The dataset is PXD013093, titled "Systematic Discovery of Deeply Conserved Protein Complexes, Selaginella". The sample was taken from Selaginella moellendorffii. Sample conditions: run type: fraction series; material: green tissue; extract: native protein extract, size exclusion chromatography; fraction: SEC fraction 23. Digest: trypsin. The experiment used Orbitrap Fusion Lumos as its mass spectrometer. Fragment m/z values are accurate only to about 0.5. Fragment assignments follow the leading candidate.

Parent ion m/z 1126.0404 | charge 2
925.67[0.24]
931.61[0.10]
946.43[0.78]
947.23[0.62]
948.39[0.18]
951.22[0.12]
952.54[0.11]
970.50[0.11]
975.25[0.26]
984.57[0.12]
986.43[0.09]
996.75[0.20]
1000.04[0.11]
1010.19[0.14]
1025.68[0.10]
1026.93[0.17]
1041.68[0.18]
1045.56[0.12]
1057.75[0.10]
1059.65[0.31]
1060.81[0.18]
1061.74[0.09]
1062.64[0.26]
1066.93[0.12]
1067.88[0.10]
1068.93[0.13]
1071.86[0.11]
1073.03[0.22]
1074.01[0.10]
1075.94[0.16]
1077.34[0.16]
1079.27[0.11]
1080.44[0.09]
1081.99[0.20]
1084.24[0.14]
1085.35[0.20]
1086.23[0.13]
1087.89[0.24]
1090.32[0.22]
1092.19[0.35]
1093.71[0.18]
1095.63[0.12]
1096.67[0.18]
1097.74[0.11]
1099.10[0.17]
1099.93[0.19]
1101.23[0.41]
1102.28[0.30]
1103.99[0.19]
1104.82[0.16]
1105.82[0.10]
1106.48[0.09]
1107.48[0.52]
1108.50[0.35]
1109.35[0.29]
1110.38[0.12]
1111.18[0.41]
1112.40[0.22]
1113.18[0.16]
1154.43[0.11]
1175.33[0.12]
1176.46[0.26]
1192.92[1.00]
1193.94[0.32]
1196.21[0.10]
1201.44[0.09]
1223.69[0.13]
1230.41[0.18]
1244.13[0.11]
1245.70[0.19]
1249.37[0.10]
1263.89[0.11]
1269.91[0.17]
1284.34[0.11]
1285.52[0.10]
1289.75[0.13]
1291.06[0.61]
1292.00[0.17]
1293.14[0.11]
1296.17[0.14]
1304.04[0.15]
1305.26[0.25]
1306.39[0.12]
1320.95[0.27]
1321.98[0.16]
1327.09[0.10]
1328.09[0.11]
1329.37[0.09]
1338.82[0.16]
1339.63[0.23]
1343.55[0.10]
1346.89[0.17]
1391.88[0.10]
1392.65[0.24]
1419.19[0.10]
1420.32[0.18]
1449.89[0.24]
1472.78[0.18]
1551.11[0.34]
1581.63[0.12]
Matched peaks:
- 925.67: y9
- 996.75: y10
- 1095.63: y11
- 1192.92: y12
- 1320.95: y13
- 1449.89: y14
- 1551.11: y15
- 931.61: b8
- 1059.65: b9
- 1041.68: b9-H2O
- 1060.81: b9 M+1
- 1193.94: y12 M+1
- 1321.98: y13 M+1
Leading candidate: DQDQTLTEQPVASSSGAELFK 0.90
PTMs: none
Chemical formula: C95H151N25O38
Monoisotopic mass: 2250.0652 Da
Mass error: +0.5 ppm
Bonds covered: 7 of 20
Precursor neutral mass: 2250.066 Da
Residues the ladder does not order: D1-L6, S13-K21